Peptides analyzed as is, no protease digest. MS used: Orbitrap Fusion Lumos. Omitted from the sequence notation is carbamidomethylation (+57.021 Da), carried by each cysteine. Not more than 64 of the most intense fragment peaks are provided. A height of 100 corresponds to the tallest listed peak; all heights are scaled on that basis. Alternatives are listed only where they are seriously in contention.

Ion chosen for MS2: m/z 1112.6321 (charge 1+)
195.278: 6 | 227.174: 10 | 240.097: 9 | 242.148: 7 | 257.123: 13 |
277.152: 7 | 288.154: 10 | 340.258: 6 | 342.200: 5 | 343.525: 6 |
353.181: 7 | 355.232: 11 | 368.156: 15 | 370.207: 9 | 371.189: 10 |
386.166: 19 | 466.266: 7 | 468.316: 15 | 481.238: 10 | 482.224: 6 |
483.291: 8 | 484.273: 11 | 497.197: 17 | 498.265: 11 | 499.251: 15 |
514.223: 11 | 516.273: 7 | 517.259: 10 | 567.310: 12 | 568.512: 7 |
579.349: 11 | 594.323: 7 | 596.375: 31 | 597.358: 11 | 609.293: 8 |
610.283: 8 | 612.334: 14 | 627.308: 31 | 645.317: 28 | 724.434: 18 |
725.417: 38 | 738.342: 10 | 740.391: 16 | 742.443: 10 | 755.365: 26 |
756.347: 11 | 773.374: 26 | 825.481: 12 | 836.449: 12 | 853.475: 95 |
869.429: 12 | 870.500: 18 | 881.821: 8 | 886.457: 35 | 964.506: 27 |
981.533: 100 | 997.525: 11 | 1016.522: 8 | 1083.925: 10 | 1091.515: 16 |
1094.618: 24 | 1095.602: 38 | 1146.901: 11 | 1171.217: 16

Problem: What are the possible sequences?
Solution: LLLQQQEQL (0.99)

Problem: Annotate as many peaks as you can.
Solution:
227.174  b2
242.148  y2-H2O
257.123  internal QQ
340.258  b3
355.232  internal LLQ
368.156  internal QQE-H2O
370.207  internal LQQ
371.189  y3-H2O
386.166  internal QQE
468.316  b4
483.291  internal LLQQ
498.265  internal LQQQ
499.251  y4-H2O
514.223  internal QQQE
517.259  y4
579.349  b5-NH3
596.375  b5
627.308  y5-H2O
645.317  y5
724.434  b6
755.365  y6-H2O
756.347  y6-NH3
773.374  y6
825.481  a7
836.449  b7-NH3
853.475  b7
869.429  y7-NH3
886.457  y7
964.506  b8-NH3
981.533  b8
1094.618  prec-H2O
1095.602  prec-NH3

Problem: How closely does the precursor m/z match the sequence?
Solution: Error in ppm: +1.0 (calculated m/z 1112.6310).

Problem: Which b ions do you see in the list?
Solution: b2, b3, b4, b5, b6, b7 and b8.